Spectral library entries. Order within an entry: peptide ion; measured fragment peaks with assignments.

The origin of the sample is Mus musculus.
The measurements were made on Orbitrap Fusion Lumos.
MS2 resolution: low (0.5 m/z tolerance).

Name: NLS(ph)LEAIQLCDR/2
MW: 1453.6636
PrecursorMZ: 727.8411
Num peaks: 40
136.1 28
155.1 20
157.0 14
159.0 13
169.0 16
175.1 31 y1
183.1 21
185.1 15
199.1 14
200.1 31 a2
211.1 15 b2-17
226.2 12
228.2 19 b2
238.2 18
244.1 15
251.1 14
254.0 47
272.0 14
280.1 22
297.1 56 b3-98
298.1 14
325.1 85
343.2 86
393.3 14 y3
396.2 12
410.1 14 b4-98 or y7^2+
414.2 100
455.2 13
485.2 27
506.2 14 y4
568.3 45
634.3 27 y5
639.3 13
747.4 22 y6
818.5 47 y7
947.5 28 y8
1060.5 30 y9
1061.5 14 y9 isotope
1129.6 29 y10-98
1130.6 13 y10-98 isotope
Match probability: 0.99